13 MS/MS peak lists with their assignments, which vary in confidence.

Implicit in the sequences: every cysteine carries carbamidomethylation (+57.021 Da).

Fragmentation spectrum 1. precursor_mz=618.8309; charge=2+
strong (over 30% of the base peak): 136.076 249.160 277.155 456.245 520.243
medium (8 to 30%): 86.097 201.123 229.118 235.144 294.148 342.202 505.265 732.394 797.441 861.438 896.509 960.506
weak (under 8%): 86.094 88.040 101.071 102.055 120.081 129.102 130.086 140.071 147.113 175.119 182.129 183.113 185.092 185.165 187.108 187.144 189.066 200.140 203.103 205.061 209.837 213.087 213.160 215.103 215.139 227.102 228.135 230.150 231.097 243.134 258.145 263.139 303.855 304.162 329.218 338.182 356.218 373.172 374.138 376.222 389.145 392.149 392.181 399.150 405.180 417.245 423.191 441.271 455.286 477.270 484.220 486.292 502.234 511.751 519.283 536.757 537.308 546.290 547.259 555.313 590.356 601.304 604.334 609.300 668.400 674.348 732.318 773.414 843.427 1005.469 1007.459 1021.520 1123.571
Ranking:
1) LYVELVPEM[Oxidation]K 0.99
Molecular formula: C57H93N11O17S | Bond coverage: 8 of 9 | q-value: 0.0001
Labelled peaks: 520.243 is y4, 249.160 is a2, 277.155 is b2, 136.076 is imm. Y, 456.245 is y4-CH4SO, 86.097 is imm. L/I, 960.506 is y8, 861.438 is y7, 229.118 is internal VE, 342.202 is internal VEL, 294.148 is y2, 732.394 is y6, 896.509 is y8-CH4SO, 201.123 is internal VE-CO, 797.441 is y7-CH4SO, 505.265 is b4, 235.144 is internal YV-CO, 376.222 is b3, 374.138 is internal PEM[Oxidation], 502.234 is y4-H2O, 555.313 is y5-CH4SO, 227.102 is internal PE, 129.102 is y1-H2O, 230.150 is y2-CH4SO, 263.139 is internal YV, 392.181 is internal YVE, 147.113 is y1, 668.400 is y6-CH4SO, 843.427 is y7-H2O, 243.134 is internal EL, 130.086 is y1-NH3, 185.165 is internal LV-CO, 441.271 is internal VELV, 215.139 is internal EL-CO, 405.180 is y3-H2O, 102.055 is imm. E, 477.270 is a4, 423.191 is y3, 1123.571 is y9, 213.160 is internal LV, 601.304 is y5-H2O

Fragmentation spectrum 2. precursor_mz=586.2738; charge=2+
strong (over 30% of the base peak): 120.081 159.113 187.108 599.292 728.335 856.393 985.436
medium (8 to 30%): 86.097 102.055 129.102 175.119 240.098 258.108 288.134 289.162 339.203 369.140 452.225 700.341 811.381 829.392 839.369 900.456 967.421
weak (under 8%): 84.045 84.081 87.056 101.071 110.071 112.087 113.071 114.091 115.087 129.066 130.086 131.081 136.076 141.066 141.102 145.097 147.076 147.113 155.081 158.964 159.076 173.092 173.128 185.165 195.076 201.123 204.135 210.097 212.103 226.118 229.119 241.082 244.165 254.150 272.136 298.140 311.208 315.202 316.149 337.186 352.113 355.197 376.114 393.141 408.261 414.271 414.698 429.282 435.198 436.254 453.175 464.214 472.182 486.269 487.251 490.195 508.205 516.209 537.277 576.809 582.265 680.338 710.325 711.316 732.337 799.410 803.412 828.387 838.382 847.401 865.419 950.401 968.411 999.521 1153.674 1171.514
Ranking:
1) SVEQEFYNR 0.99
Molecular formula: C51H74N14O18 | Bond coverage: 7 of 8 | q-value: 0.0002
Labelled peaks: 159.113 is a2, 985.436 is y7, 120.081 is imm. F, 728.335 is y5, 599.292 is y4, 856.393 is y6, 187.108 is b2, 452.225 is y3, 240.098 is internal EQ-H2O, 289.162 is y2, 967.421 is y7-H2O, 175.119 is y1, 839.369 is y6-NH3, 102.055 is imm. E, 258.108 is internal EQ, 838.382 is y6-H2O, 84.045 is imm. E-H2O, 136.076 is imm. Y, 101.071 is imm. Q, 201.123 is internal VE-CO, 316.149 is b3, 272.136 is y2-NH3, 435.198 is y3-NH3, 87.056 is imm. N, 710.325 is y5-H2O, 968.411 is y7-NH3, 298.140 is b3-H2O, 229.119 is internal VE, 112.087 is imm. R-NH3, 582.265 is y4-NH3

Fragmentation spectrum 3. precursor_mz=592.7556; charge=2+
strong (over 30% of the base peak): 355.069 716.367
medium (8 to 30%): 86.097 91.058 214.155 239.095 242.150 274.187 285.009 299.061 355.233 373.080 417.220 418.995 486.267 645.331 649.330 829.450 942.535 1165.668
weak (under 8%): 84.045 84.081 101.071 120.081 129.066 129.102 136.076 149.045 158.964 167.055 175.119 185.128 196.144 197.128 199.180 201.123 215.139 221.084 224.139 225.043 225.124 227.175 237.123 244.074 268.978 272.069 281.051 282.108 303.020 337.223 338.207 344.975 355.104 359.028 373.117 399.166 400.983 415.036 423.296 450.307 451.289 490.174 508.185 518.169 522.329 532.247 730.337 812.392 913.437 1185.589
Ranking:
1) [Gln->pyro-Glu]-QCTYYPDVR 0.90
Molecular formula: C52H73N13O17S | Bond coverage: 6 of 8 | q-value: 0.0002
Labelled peaks: 274.187 is y2, 486.267 is y4, 649.330 is y5, 136.076 is imm. Y, 373.117 is b3, 175.119 is y1, 355.104 is b3-H2O, 272.069 is b2, 812.392 is y6, 913.437 is y7, 101.071 is imm. Q, 518.169 is b4-H2O, 84.045 is a1, 244.074 is a2

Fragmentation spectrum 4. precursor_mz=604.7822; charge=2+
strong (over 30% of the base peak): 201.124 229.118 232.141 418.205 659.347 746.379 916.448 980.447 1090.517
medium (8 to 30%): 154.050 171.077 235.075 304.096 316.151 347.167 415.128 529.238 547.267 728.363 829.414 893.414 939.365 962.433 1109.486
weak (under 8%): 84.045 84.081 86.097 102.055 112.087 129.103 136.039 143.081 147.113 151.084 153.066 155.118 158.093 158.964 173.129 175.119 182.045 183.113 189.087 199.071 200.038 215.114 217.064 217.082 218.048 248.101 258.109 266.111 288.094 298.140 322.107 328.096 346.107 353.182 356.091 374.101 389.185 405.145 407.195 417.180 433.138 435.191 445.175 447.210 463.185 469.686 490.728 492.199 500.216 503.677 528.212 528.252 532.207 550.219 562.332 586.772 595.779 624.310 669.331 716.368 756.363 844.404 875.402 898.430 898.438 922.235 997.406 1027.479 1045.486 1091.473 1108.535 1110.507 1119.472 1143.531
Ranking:
1) VESM[Oxidation]SIQADGR 0.99
Molecular formula: C47H81N15O20S | Bond coverage: 9 of 10 | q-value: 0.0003
Labelled peaks: 746.379 is y7, 916.448 is y9-CH4SO, 201.124 is a2, 232.141 is y2, 980.447 is y9, 229.118 is b2, 659.347 is y6, 418.205 is y4, 235.075 is internal SM[Oxidation], 347.167 is y3, 962.433 is y9-H2O, 893.414 is y8, 728.363 is y7-H2O, 829.414 is y8-CH4SO, 316.151 is b3, 529.238 is y5-NH3, 304.096 is internal SM[Oxidation]S-H2O, 1109.486 is y10, 102.055 is imm. E, 298.140 is b3-H2O, 322.107 is internal SM[Oxidation]S, 1110.507 is y10 iso1, 1045.486 is y10-CH4SO, 528.252 is y5-H2O, 445.175 is b4-H2O, 86.097 is imm. L/I, 175.119 is y1, 532.207 is b5-H2O, 490.728 is y9²⁺, 217.064 is internal SM[Oxidation]-H2O, 447.210 is y8²⁺, 1091.473 is y10-H2O, 595.779 is p-H2O²⁺, 875.402 is y8-H2O, 463.185 is b4, 550.219 is b5, 199.071 is internal ES-H2O, 189.087 is internal ES-CO, 158.093 is y1-NH3, 435.191 is a4, 217.082 is internal ES, 84.045 is imm. E-H2O, 112.087 is imm. R-NH3, 215.114 is y2-NH3

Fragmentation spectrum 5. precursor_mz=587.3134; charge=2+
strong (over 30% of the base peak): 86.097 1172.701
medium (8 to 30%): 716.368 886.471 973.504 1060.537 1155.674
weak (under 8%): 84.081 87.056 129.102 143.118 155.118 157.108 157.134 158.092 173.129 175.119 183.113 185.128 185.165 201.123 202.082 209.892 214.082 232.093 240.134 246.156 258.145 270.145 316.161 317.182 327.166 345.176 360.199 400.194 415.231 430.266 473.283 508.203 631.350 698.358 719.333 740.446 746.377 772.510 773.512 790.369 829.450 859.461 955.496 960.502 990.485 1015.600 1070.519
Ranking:
1) LSSGIENLNAR 0.99
Molecular formula: C48H84N16O18 | Bond coverage: 9 of 10 | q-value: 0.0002
Labelled peaks: 86.097 is imm. L/I, 716.368 is y6, 973.504 is y9, 886.471 is y8, 1060.537 is y10, 173.129 is a2, 201.123 is b2, 829.450 is y7, 175.119 is y1, 360.199 is y3, 473.283 is y4, 183.113 is b2-H2O, 955.496 is y9-H2O, 345.176 is b4, 258.145 is internal SGI, 240.134 is internal SGI-H2O, 157.108 is y1-H2O, 327.166 is b4-H2O, 698.358 is y6-H2O, 270.145 is b3-H2O, 317.182 is a4, 246.156 is y2, 214.082 is internal SSG-H2O, 158.092 is y1-NH3, 415.231 is y7²⁺, 87.056 is imm. N, 232.093 is internal SSG

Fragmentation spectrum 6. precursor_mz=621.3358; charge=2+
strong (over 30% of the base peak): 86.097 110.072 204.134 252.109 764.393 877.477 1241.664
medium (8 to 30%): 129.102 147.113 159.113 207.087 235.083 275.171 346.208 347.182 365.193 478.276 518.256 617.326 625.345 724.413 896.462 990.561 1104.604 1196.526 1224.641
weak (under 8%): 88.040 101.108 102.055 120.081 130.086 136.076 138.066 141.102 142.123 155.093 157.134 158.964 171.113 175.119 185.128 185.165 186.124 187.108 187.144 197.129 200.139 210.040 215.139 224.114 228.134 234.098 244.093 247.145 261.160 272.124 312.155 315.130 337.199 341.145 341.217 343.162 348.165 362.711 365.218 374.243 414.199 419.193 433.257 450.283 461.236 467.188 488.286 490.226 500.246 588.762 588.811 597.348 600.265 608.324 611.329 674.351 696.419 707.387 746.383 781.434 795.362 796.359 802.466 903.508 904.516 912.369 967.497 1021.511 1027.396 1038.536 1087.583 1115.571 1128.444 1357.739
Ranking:
1) HNILFVGDAAGK 0.99
Molecular formula: C56H88N16O16 | Bond coverage: 11 of 11 | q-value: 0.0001
Labelled peaks: 110.072 is imm. H, 252.109 is b2, 1241.664 is p, 877.477 is y9, 86.097 is imm. L/I, 764.393 is y8, 204.134 is y2, 1104.604 is y11, 365.193 is b3, 990.561 is y10, 518.256 is y6, 346.208 is y4, 347.182 is b3-H2O, 129.102 is y1-H2O, 617.326 is y7, 275.171 is y3, 478.276 is b4, 625.345 is b5, 147.113 is y1, 896.462 is b8, 235.083 is b2-NH3, 724.413 is b6, 967.497 is b9, 200.139 is internal NI-CO, 186.124 is y2-H2O, 130.086 is y1-NH3, 187.108 is y2-NH3, 224.114 is a2, 1038.536 is b10, 461.236 is y5, 228.134 is internal NI, 341.217 is internal NIL, 488.286 is internal NILF, 337.199 is a3, 244.093 is internal GDA, 419.193 is internal FVGD, 597.348 is a5, 120.081 is imm. F, 450.283 is a4, 234.098 is b2-H2O, 348.165 is b3-NH3, 272.124 is internal VGD, 343.162 is internal VGDA, 362.711 is b6²⁺, 781.434 is b7, 374.243 is internal ILF, 746.383 is y8-H2O, 101.108 is imm. K, 500.246 is y6-H2O, 315.130 is internal GDAA, 696.419 is a6, 88.040 is imm. D, 247.145 is internal FV, 608.324 is b5-NH3, 707.387 is b6-NH3, 261.160 is internal LF, 1087.583 is y11-NH3, 1021.511 is b10-NH3

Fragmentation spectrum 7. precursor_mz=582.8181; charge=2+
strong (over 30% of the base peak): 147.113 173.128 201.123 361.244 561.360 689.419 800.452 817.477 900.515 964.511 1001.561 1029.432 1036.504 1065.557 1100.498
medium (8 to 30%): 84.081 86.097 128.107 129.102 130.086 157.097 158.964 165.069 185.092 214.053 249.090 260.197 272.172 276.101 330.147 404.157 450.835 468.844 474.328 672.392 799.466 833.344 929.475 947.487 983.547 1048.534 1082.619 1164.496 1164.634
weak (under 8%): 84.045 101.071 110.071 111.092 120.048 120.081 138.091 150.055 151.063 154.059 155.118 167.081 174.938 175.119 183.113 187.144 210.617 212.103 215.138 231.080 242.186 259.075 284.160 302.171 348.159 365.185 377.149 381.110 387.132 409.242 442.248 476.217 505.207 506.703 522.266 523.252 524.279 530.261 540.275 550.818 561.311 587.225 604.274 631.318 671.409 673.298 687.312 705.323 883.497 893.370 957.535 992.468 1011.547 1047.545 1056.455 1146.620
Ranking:
1) VTM[Oxidation]QQSLTLK 0.99
Molecular formula: C49H89N13O17S | Bond coverage: 9 of 9 | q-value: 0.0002
Labelled peaks: 964.511 is y8, 817.477 is y7, 900.515 is y8-CH4SO, 1065.557 is y9, 173.128 is a2, 689.419 is y6, 800.452 is y7-NH3, 147.113 is y1, 561.360 is y5, 1001.561 is y9-CH4SO, 201.123 is b2, 361.244 is y3, 249.090 is internal TM[Oxidation], 86.097 is imm. L/I, 260.197 is y2, 129.102 is y1-H2O, 672.392 is y6-NH3, 130.086 is y1-NH3, 799.466 is y7-H2O, 276.101 is internal M[Oxidation]Q, 947.487 is y8-NH3, 1164.634 is p, 474.328 is y4, 1048.534 is y9-NH3, 404.157 is internal M[Oxidation]QQ, 84.081 is imm. K-NH3, 330.147 is b3-H2O, 84.045 is imm. Q-NH3, 101.071 is imm. Q, 505.207 is internal TM[Oxidation]QQ, 183.113 is b2-H2O, 671.409 is y6-H2O, 231.080 is internal TM[Oxidation]-H2O, 550.818 is p-CH4SO²⁺, 476.217 is b4, 1047.545 is y9-H2O, 540.275 is b5-CH4SO, 284.160 is b3-CH4SO, 348.159 is b3, 215.138 is internal LT, 377.149 is internal TM[Oxidation]Q, 409.242 is y7²⁺, 242.186 is y2-H2O, 524.279 is y9-H2O²⁺, 604.274 is b5, 302.171 is internal SLT, 187.144 is internal LT-CO, 673.298 is b6-H2O

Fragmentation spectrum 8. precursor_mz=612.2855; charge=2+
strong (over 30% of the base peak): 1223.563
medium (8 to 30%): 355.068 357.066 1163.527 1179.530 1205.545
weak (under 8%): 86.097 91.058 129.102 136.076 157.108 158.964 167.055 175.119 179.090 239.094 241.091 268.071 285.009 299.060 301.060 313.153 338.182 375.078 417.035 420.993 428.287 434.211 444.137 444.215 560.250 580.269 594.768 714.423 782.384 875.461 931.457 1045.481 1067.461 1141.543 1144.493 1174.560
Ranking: not identified

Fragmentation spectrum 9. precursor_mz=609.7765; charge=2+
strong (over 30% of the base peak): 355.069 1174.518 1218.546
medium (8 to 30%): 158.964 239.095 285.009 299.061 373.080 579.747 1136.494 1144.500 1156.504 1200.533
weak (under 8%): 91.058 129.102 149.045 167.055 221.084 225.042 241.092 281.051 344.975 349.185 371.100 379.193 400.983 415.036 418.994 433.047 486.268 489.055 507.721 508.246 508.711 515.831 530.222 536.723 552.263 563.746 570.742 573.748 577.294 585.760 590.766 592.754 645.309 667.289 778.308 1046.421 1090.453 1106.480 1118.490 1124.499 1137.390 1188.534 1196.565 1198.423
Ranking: not identified

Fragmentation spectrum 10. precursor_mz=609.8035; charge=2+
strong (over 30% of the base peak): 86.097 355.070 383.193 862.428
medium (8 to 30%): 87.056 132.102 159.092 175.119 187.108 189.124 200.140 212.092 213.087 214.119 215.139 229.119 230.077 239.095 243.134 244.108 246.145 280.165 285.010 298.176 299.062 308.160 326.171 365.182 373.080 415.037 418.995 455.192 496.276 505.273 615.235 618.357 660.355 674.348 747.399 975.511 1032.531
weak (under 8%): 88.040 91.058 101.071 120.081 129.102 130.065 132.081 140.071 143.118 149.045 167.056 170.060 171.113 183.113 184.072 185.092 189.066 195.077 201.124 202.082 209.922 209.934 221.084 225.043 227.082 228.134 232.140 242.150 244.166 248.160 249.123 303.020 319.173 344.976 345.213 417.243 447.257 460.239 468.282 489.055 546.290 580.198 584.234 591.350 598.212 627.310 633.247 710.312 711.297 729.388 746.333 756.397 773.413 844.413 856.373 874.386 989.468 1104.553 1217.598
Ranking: unidentified

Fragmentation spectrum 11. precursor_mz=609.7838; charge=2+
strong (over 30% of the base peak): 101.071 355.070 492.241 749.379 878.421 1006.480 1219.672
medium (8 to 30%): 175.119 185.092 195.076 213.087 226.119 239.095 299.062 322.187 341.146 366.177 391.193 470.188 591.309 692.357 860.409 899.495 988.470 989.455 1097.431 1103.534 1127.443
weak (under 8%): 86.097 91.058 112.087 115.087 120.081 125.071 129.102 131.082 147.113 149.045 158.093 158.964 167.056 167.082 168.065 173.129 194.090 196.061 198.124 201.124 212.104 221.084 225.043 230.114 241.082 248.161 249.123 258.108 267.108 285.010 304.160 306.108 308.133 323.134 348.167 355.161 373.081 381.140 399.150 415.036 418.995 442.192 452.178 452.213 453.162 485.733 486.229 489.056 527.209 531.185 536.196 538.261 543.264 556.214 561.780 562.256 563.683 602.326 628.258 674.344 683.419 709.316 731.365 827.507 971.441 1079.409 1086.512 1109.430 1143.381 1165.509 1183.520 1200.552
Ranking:
1) [Gln->pyro-Glu]-QENDDGKSKSK 0.25
Labelled peaks: 101.071 is imm. Q, 213.087 is a2, 241.082 is b2, 129.102 is y1-H2O, 147.113 is y1

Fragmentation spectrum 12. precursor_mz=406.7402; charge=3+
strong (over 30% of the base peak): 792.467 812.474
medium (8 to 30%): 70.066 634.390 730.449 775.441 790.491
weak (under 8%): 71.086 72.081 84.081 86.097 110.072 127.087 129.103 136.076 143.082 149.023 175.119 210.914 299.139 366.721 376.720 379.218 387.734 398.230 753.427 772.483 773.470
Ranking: no reliable match

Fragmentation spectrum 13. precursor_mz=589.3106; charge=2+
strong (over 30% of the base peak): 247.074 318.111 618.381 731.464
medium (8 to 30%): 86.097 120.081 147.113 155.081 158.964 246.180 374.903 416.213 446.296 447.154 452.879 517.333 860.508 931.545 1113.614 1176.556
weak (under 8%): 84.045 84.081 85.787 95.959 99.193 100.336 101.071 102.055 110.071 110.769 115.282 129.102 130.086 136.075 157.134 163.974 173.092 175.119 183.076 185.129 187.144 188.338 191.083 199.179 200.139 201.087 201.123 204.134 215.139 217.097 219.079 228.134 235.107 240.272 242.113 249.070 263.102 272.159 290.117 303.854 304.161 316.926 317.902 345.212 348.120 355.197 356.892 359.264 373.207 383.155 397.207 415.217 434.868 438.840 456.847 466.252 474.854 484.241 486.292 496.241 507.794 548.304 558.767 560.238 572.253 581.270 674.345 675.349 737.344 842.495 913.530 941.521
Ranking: unassigned

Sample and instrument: Sample source (organism): Candidatus Nitrosocaldus cavascurensis. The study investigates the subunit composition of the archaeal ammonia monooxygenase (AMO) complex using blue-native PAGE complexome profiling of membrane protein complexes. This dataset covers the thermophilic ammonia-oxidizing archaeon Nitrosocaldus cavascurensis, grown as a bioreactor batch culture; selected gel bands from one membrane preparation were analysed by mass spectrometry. Proteins were subjected to digestion with trypsin. For these measurements the instrument was Q Exactive HF. Fragment peaks have been charge-reduced to 1+ wherever their charge could be determined.